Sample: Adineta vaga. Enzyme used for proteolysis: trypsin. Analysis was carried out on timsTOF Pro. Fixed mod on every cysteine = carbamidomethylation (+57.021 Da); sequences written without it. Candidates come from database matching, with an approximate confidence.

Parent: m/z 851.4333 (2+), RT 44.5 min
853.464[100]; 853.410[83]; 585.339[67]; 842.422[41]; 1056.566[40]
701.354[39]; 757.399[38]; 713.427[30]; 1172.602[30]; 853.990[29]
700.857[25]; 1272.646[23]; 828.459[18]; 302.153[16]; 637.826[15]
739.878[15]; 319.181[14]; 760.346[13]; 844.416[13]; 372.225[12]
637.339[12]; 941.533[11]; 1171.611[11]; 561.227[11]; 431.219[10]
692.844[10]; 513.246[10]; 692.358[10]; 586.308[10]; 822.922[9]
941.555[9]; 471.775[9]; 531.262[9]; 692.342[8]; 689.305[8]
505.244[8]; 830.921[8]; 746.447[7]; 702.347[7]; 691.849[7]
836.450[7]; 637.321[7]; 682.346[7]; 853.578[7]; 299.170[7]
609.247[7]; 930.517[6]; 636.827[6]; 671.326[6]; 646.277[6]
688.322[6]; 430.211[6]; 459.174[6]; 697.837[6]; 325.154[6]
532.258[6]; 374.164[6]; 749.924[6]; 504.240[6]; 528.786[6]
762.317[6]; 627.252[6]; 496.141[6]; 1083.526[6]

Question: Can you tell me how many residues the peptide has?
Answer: Length: 15 residues.

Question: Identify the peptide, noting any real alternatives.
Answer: GMIQTDDLDKPLAER 0.99

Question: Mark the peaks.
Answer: [(585.34, "y5"), (842.42, "precursor-H2O²⁺"), (1056.57, "y9"), (701.35, "y12²⁺ 13C"), (757.40, "y13²⁺"), (713.43, "y6"), (700.86, "y12²⁺"), (1272.65, "y11"), (828.46, "y7"), (302.15, "b3"), (941.53, "y8"), (1171.61, "y10"), (692.84, "y12-NH3²⁺ 13C"), (513.25, "b5-H2O"), (586.31, "y10²⁺"), (822.92, "y14²⁺"), (531.26, "b5"), (692.34, "y12-NH3²⁺"), (691.85, "y12-H2O²⁺"), (636.83, "y11²⁺"), (646.28, "b6"), (430.21, "b4"), (459.17, "DDLD internal"), (528.79, "y9²⁺")]

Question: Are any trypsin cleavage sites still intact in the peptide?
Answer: The peptide contains none.